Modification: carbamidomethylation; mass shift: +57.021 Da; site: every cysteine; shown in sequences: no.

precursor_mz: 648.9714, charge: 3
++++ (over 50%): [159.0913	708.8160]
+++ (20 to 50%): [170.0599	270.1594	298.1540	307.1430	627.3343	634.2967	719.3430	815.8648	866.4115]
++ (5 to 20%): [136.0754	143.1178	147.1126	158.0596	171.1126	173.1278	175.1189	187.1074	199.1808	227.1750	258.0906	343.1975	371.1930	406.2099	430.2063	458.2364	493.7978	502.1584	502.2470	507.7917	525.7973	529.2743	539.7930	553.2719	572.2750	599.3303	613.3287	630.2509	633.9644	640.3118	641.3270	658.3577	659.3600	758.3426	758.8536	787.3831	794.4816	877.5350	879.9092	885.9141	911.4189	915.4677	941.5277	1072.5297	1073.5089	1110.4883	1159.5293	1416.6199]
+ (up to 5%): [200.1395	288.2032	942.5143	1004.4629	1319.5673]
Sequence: WKDVPCEDKFSFVCK 99%
PTMs: only the fixed ones
Molecular formula: C88H129N21O25S2
Monoisotopic mass: 1943.8910 Da
Precursor mass error: +0.7 ppm
Explained intensity: 50%
Cleavages seen: 13 of 14
Organism: Homo sapiens
Residues the ladder does not order: E7-D8
What each peak is: y1 at 147.1126, immonium W at 159.0913, int(PC) at 258.0906, b2-NH3 at 298.1540, y2 at 307.1430, int(KDV) at 343.1975, y3 at 406.2099, b3 at 430.2063, y7^2 at 458.2364, int(PCED) at 502.1584, b4 at 529.2743, y4 at 553.2719, int(PCEDK) at 630.2509, y5 at 640.3118, y11^2 at 708.8160, y12^2 at 758.3426, y6 at 787.3831, y13^2 at 815.8648, y14^2 at 879.9092, y7 at 915.4677, y9 at 1159.5293, y10 at 1319.5673, y11 at 1416.6199

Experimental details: Enzymatic digestion was performed using trypsin.